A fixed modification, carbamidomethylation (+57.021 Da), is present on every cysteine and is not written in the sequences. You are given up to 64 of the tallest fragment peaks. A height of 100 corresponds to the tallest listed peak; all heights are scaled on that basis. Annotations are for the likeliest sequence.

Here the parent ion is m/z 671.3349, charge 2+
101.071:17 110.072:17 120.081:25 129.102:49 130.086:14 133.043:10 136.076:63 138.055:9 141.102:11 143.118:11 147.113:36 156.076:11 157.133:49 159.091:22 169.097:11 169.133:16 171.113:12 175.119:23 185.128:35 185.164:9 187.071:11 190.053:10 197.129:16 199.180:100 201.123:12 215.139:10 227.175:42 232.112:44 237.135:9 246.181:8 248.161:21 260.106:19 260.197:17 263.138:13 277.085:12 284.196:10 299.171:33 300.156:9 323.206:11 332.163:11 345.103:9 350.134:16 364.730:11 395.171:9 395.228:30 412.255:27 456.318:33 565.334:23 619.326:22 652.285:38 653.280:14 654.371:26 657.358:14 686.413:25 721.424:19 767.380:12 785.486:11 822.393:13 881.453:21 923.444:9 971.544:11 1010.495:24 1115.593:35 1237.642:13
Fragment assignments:
- y1 +K, 147.113
- y2 +T, 248.161
- y3 +F, 395.228
- y5 +GI, 565.334
- y7 +GV, 721.424
- y8 +C, 881.453
- y9 +E, 1010.495
- b2 +LA, 185.128
- b3 +M(ox), 332.163
- y1-H2O, 129.102
- y1-NH3, 130.086
- a2, 157.133
- immonium F, 120.081
- immonium C(cam), 133.043
Matches:
- LAM(ox)ECGVGIFTK (prob. 90%)
Chemical formula: C58H96N14O18S2; Calculated monoisotopic mass: 1340.6468 Da; Precursor mass error: +6.3 ppm; Cleavages seen: 8 of 11; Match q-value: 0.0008; Precursor neutral mass: 1340.655 Da; Residues whose order the peaks leave open: L1-A2, G6-V7, G8-I9

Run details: Derived from Arabidopsis thaliana. The protease used was trypsin. The measurements used LTQ as the mass spectrometer and HCD for fragmentation.